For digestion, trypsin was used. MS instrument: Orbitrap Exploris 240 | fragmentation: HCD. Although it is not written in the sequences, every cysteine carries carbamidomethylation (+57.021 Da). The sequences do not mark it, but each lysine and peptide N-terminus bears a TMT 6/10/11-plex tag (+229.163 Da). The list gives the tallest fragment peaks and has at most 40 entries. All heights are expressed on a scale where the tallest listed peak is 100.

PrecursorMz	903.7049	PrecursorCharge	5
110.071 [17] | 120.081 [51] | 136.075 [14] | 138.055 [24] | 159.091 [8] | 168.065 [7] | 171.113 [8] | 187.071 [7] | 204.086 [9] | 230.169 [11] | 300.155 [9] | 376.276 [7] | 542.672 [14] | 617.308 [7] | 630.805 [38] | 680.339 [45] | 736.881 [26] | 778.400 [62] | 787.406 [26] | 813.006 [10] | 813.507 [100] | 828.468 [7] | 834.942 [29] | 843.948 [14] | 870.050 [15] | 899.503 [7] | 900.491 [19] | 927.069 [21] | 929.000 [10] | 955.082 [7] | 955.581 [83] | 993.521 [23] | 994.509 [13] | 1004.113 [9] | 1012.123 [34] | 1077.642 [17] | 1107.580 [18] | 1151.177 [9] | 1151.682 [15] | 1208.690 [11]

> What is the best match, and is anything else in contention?
SELNAYSHEVITILGEIDFMLGNLPELASARPAKK (confidence 99%)

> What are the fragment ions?
813.507 -> y11++; 955.581 -> y14++; 778.400 -> b12-H2O++; 120.081 -> immonium F; 680.339 -> b10++; 630.805 -> b9++; 1012.123 -> y15++; 834.942 -> b13-H2O++; 787.406 -> b12++; 736.881 -> b11++; 993.521 -> b16++; 927.069 -> y13++; 900.491 -> b14++; 1107.580 -> b18++; 110.071 -> immonium H; 1077.642 -> y16++; 870.050 -> y12++; 1151.682 -> y17++ isotope; 542.672 -> y11+++; 136.075 -> immonium Y; 843.948 -> b13++; 994.509 -> b7; 1208.690 -> y18++; 230.169 -> cleaved tag; 929.000 -> b15++; 1151.177 -> y17++; 300.155 -> int. LGE; 171.113 -> int. LG; 187.071 -> int. GE; 376.276 -> y1

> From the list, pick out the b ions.
b7, b9, b10, b11, b12, b13, b14, b15, b16 and b18.

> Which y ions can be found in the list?
y1, y11, y12, y13, y14, y15, y16, y17 and y18.

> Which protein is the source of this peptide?
Aldehyde dehydrogenase family 3 member A2 (Aldh3a2, P47740), residues 52 to 86 (shared; other genes: 2).